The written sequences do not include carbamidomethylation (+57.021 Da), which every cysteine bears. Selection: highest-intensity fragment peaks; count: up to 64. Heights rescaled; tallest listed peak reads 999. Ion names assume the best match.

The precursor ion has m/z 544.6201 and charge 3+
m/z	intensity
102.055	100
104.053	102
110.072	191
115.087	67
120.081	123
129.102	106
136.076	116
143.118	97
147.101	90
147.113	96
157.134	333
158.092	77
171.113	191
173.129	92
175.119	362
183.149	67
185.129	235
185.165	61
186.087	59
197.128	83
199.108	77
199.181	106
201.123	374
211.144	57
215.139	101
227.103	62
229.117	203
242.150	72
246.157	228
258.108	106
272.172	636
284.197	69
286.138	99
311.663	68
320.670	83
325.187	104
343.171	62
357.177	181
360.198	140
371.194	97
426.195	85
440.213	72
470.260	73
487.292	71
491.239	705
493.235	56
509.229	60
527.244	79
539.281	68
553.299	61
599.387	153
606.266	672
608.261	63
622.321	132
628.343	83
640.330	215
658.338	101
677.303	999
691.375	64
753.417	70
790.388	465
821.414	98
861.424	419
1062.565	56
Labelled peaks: y1 = 175.119, y2 = 246.157, y3 = 360.198, y4 = 491.239, y5 = 606.266, y6 = 677.303, y7 = 790.388, y8 = 861.424, b2 = 229.117, b3 = 286.138, b4 = 357.177, b5 = 470.260, b7 = 658.338, y1-NH3 = 158.092, y3-NH3 = 343.171, b6-H2O = 553.299, b7-H2O = 640.330, b8-H2O = 753.417, a2 = 201.123, int(AI-CO) = 157.134, int(AI) = 185.129, int(NA) = 186.087, int(IT-H2O) = 197.128, int(IT) = 215.139, int(GAI) = 242.150, int(EGA) = 258.108, int(EGAI) = 371.194, imm(E) = 102.055, imm(M) = 104.053
Candidates, best first:
1) VEGAITSIALADMNAR, probability 99%
Modified residues: none; Formula: C68H118N20O24S; Monoisotopic mass: 1630.8349 Da; Error: +2.2 ppm; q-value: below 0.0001; Observed mass: 1630.838 Da

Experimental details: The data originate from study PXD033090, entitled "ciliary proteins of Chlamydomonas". Sample origin: Chlamydomonas reinhardtii. Experimental condition: strain: 21gr (CC-1690, mt+); genotype: wild type; material: cilia. Digested with trypsin. Instrument used: Q Exactive HF. Fragmentation used: HCD.